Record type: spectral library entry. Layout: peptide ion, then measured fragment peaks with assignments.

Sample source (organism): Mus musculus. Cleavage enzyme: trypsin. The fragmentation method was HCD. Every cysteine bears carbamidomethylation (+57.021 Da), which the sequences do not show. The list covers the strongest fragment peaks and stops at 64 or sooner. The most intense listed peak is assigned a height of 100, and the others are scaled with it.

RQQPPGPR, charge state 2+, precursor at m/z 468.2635
Ion at 120.081, int. 14
Ion at 127.086, int. 35
Ion at 129.102, int. 47
Ion at 131.082, int. 24
Ion at 131.776, int. 12
Ion at 132.936, int. 12
Ion at 140.865, int. 14
Ion at 141.320, int. 15
Ion at 147.112, int. 30
Ion at 151.056, int. 19
Ion at 155.081, int. 27
Ion at 156.076, int. 24
Ion at 157.108, int. 14 y1-18
Ion at 167.082, int. 15
Ion at 173.431, int. 81
Ion at 173.450, int. 52
Ion at 175.119, int. 40 y1
Ion at 187.071, int. 20
Ion at 201.123, int. 15
Ion at 227.112, int. 14
Ion at 255.145, int. 22 y2-17
Ion at 271.425, int. 17
Ion at 294.181, int. 15
Ion at 331.947, int. 17
Ion at 351.001, int. 16
Ion at 371.918, int. 21
Ion at 409.216, int. 26 y4-17
Ion at 413.226, int. 57 b3
Ion at 459.747, int. 100 parent-17^2+
Ion at 506.274, int. 36 y5-17
Ion at 523.299, int. 56 y5
Ion at 550.238, int. 22
Ion at 585.261, int. 24
Ion at 647.323, int. 25 b6-17
Ion at 651.285, int. 22
Ion at 664.354, int. 48 b6
Ion at 691.568, int. 17
Ion at 713.322, int. 30
Ion at 779.415, int. 60 y7
Ion at 780.322, int. 25
Ion at 876.472, int. 37
Confidence: strong, 95%